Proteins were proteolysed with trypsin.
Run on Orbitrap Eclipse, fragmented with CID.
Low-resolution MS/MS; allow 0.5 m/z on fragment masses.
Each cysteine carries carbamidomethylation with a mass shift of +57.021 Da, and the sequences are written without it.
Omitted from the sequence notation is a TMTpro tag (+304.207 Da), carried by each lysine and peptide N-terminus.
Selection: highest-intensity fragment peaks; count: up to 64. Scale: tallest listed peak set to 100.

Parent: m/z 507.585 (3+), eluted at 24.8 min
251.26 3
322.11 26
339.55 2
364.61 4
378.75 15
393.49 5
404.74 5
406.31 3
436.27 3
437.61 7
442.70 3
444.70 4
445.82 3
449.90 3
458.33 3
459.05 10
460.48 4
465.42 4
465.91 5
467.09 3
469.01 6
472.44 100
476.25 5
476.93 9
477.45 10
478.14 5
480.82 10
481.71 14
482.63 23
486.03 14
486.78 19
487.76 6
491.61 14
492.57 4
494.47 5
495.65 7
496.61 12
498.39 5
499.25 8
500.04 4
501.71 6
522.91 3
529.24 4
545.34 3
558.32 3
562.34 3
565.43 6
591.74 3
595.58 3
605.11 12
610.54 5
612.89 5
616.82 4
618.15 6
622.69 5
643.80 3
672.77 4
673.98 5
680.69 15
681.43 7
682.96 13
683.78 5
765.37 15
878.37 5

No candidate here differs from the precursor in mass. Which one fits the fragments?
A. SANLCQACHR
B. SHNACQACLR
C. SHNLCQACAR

C - SHNLCQACAR.

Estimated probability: 99%
Annotation: 322.11 b_3++, 378.75 b_4++, 459.05 b_5++ or y_4-H2O+, 476.93 y_4+, 496.61 y_8++, 529.24 b_2+, 605.11 y_5+, 765.37 y_6+, 878.37 y_7+